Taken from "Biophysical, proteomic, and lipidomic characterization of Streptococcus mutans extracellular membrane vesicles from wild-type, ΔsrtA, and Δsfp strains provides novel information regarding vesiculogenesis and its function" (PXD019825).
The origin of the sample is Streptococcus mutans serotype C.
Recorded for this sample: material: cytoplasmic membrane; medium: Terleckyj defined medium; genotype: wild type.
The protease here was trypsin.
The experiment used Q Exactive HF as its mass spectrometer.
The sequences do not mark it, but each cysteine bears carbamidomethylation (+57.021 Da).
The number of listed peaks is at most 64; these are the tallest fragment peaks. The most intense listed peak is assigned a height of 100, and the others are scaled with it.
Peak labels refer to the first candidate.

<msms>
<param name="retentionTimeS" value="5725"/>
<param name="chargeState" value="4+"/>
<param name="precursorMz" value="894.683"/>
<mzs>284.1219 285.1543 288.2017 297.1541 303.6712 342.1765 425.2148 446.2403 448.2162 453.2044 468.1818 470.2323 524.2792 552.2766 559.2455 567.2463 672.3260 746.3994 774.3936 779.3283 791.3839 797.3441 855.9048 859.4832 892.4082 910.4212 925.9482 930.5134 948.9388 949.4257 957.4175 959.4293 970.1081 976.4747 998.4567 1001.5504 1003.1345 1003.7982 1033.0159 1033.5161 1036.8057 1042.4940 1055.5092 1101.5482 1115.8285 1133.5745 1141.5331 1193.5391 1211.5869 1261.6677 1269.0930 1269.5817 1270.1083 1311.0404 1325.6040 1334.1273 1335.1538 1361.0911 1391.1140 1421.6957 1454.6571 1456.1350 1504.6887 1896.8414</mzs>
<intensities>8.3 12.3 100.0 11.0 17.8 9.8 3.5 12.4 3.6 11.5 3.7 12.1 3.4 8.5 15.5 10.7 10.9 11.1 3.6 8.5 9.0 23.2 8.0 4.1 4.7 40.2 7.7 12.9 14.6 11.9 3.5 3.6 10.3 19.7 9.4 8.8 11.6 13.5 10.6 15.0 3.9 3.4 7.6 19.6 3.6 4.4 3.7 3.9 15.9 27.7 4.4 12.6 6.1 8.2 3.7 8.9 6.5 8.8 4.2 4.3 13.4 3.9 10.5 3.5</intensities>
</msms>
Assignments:
b3	285.1543
y2	288.2017
int(GNAV)	342.1765
b5-17	453.2044
b5	470.2323
b6-17	552.2766
y16^2	925.9482
y26^3	970.1081
y17^2	976.4747
b20^2	998.4567
y27^3	1003.1345
y18^2	1033.0159
y18^2 iso1	1033.5161
y19^2	1101.5482
b13-18	1193.5391
y21^2	1211.5869
y22^2	1269.0930
y26^2	1454.6571
Possible sequences:
- NIGNAVVGANEDGYHLTGVNPERDFEAAYVDIR: probable, 90%
Monoisotopic mass: 3574.7077 Da
Matched intensity: 41%
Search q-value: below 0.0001
Protein: Proline--tRNA ligase (proS, Q8DSJ9)
Observed mass: 3574.703 Da
Order not shown by the fragments: N1-G3, N4-A5, G8-E11, G13-Y14, G18-N20, P21-D31, I32-R33